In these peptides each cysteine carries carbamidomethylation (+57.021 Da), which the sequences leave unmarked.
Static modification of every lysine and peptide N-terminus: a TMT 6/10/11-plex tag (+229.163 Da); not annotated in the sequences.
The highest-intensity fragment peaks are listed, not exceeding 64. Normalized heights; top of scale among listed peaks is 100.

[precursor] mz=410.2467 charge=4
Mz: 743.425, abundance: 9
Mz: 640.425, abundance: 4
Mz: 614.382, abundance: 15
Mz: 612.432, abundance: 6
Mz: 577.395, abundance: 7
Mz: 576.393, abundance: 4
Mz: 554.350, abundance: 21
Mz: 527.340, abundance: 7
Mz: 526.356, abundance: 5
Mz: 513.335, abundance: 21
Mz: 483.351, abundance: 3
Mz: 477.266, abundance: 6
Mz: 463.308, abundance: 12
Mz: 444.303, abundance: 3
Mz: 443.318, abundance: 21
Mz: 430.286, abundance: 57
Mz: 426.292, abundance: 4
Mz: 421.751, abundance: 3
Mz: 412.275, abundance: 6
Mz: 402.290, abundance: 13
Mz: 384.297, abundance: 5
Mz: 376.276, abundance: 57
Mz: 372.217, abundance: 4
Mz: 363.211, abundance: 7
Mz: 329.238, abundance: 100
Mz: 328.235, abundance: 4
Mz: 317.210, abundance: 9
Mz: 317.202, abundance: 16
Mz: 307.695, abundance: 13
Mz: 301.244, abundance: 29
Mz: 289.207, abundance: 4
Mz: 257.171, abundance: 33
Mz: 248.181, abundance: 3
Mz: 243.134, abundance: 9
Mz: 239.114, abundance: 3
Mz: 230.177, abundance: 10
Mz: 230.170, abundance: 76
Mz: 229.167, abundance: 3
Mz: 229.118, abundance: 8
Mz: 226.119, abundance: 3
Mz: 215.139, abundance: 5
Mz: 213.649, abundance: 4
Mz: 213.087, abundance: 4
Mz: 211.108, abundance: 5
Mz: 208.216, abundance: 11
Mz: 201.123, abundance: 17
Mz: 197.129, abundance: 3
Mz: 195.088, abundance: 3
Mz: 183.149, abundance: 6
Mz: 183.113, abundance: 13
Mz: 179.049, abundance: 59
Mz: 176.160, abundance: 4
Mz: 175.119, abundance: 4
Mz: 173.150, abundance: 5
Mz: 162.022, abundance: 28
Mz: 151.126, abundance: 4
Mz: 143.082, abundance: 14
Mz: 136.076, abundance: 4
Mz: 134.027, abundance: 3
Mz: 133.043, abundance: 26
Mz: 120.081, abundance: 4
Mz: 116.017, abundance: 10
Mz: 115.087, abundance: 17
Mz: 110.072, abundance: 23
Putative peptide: VPQIEVETHK (very high, 99%)
Molecular formula: C68[13C]8H126N16[15N]2O21
Calculated monoisotopic mass: 1636.9554 Da
Precursor error: +1.4 ppm
Intensity explained: 47%
Bonds covered: 8 of 9
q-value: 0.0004
Organism: Homo sapiens
Observed mass: 1636.958 Da
Order not fixed by the main ion series: I4-E5
Labelled peaks: 110.072 H immonium, 230.170 intact tag, 257.171 y2^2+, 301.244 a1, 307.695 y3^2+, 329.238 b1, 363.211 y4-H2O^2+, 372.217 y4^2+, 376.276 y1, 421.751 y5^2+, 426.292 b2, 477.266 y6-H2O^2+, 513.335 y2, 526.356 a3, 554.350 b3, 614.382 y3, 743.425 y4

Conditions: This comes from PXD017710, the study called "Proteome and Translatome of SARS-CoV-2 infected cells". Sample species: Homo sapiens. The sample: run type: fraction series; material: cells; fraction: 4. Protease for the digest: trypsin. Instrument used: Q Exactive HF. Fragmentation used: HCD.